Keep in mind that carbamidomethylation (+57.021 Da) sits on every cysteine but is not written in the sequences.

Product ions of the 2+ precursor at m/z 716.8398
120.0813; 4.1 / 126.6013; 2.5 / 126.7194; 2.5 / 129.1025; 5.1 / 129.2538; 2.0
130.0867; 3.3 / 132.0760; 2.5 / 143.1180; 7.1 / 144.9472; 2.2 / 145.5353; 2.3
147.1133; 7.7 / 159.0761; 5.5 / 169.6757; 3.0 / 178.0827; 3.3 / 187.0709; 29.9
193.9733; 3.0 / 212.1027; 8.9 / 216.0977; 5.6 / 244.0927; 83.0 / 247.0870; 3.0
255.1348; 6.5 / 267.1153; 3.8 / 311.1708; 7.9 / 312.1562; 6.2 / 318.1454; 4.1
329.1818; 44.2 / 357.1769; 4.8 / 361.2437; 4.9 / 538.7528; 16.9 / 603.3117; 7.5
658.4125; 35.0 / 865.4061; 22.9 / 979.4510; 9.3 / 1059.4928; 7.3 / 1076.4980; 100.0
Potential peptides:
- GEGLPNFDN(deam)NNIK (confidence 40%)
- GEGLPNFDNN(deam)NIK (confidence 35%)
- GEGLPNFDNNN(deam)IK (confidence 20%)
Protein: DnaJ homolog subfamily B member 11 (DNAJB11, Q9UBS4); Location: 303-315; Observed mass: 1431.665 Da
Labelled peaks (top candidate): 120.0813 -> imm F, 129.1025 -> y1-H2O, 130.0867 -> y1-NH3, 147.1133 -> y1, 159.0761 -> a2, 187.0709 -> b2, 212.1027 -> int PN, 216.0977 -> a3, 244.0927 -> b3, 329.1818 -> a4, 357.1769 -> b4, 538.7528 -> y9++, 603.3117 -> y5, 865.4061 -> y7, 979.4510 -> y8, 1076.4980 -> y9

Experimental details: Source species: Homo sapiens. Peptides were produced with trypsin as the protease. The experiment used HCD for fragmentation.